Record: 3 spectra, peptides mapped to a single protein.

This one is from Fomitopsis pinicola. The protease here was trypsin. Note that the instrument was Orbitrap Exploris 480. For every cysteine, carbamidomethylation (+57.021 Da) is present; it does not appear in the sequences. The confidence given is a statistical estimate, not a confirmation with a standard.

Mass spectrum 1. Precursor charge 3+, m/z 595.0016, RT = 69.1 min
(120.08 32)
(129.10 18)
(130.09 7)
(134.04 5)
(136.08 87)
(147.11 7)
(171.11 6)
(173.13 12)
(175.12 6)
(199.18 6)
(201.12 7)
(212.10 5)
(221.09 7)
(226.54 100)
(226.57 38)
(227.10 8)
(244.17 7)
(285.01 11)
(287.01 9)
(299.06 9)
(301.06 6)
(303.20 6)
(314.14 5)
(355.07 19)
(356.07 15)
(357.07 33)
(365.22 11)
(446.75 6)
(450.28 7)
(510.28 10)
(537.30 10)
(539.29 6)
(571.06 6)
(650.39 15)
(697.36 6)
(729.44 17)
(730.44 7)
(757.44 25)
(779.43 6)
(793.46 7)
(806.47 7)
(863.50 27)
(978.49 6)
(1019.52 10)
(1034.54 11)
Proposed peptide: LLRPNYYGGVLSFGVK (very high)
Interpreted peaks: 120.08 (imm. F) | 129.10 (y1-H2O) | 130.09 (y1-NH3) | 136.08 (imm. Y) | 147.11 (y1) | 199.18 (a2) | 303.20 (y3) | 450.28 (y4) | 537.30 (y5) | 650.39 (y6) | 729.44 (a6) | 757.44 (b6) | 806.47 (y8) | 863.50 (y9) | 1034.54 (b9)

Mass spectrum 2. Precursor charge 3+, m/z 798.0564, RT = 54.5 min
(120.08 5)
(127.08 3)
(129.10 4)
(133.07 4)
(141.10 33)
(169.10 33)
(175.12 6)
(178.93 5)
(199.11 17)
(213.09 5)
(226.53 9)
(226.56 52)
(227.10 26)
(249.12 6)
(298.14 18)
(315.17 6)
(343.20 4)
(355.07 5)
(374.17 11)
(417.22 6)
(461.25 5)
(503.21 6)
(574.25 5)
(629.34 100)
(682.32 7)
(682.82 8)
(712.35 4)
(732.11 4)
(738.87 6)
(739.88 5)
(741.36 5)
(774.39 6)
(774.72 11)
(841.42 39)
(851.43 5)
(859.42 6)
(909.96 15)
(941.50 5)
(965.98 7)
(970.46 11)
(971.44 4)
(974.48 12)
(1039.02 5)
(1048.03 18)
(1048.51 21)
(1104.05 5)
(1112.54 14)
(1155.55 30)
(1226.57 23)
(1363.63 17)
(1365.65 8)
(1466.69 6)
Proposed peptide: APEFETLQLHAGQEPDPATNAR (very high)
Interpreted peaks: 120.08 (imm. F) | 141.10 (a2) | 169.10 (b2) | 175.12 (y1) | 199.11 (int. PE-CO) | 213.09 (int. PD) | 227.10 (int. PE) | 298.14 (b3) | 315.17 (y6²⁺) | 343.20 (int. TLQ) | 374.17 (int. PEF) | 461.25 (y4) | 503.21 (int. PEFE) | 574.25 (b5) | 629.34 (y6) | 682.32 (y13²⁺) | 682.82 (y13²⁺+i) | 738.87 (y14²⁺) | 841.42 (y8) | 859.42 (y16²⁺) | 909.96 (y17²⁺) | 965.98 (y18-NH3²⁺) | 970.46 (y9) | 974.48 (y18²⁺) | 1039.02 (y19-H2O²⁺) | 1048.03 (y19²⁺) | 1112.54 (y20²⁺) | 1155.55 (y11) | 1226.57 (y12) | 1363.63 (y13)

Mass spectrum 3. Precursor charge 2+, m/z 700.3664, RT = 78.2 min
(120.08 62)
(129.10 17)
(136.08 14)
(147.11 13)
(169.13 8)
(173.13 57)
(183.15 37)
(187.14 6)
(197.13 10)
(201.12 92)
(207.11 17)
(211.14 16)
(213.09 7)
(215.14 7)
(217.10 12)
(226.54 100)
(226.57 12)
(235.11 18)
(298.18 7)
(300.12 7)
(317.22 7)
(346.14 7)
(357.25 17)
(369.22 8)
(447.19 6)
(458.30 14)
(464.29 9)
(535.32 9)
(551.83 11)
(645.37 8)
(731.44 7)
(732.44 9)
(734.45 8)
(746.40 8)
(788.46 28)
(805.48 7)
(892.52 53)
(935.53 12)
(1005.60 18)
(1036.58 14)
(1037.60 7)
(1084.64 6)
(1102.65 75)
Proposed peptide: FSETFGPVAFAVK (very high)
Interpreted peaks: 120.08 (imm. F) | 129.10 (y1-H2O) | 147.11 (y1) | 207.11 (a2) | 217.10 (b2-H2O) | 235.11 (b2) | 317.22 (y3) | 346.14 (b3-H2O) | 447.19 (b4-H2O) | 464.29 (y4) | 535.32 (y5) | 731.44 (y7) | 788.46 (y8) | 935.53 (y9) | 1036.58 (y10)

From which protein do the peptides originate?
O-acetylhomoserine ami (FOMPIDRAFT_1130593, S8DSV9, Fomitopsis schrenkii).

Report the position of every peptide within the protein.
APEFETLQLHAGQEPDPATNAR (8-29), FSETFGPVAFAVK (255-267), LLRPNYYGGVLSFGVK (339-354).

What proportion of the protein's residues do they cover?
Residues covered: 51; residues in the protein: 437; coverage: 12%.